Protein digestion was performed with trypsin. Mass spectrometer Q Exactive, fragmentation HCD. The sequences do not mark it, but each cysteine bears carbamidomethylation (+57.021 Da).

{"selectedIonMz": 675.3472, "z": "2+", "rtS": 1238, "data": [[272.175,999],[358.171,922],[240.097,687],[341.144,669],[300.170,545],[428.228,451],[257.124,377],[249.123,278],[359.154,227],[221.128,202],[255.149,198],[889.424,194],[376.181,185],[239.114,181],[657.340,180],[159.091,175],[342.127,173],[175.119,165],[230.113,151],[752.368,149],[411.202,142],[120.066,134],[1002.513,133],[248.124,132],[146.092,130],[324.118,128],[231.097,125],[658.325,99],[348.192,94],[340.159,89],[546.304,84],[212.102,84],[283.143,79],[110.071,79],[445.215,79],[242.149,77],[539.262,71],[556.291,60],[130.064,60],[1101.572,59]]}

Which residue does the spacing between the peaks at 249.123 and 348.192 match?
Between the peaks lies a gap of 99.069, matching valine (V), for which the residue mass is 99.068.

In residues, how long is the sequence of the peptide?
The peptide has 11 residues.

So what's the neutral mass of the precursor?
1348.680 Da = 2 × (m/z − 1.00728).

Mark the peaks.
y(1) +R at 175.119, y(6) at 752.368, y(7) +H at 889.424, y(7)(2+) at 445.215, y(8) +L at 1002.513, y(9) +V at 1101.572, b(2) +TF at 249.123, b(3) +V at 348.192, a(2) at 221.128, imm H at 110.071

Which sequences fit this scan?
#1 TFVLHQQYGTR (prob. 0.90)

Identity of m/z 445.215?
m/z: 445.215 | Ion: y(7)(2+) | Description: the last 7 residues (HQQYGTR), charge 2+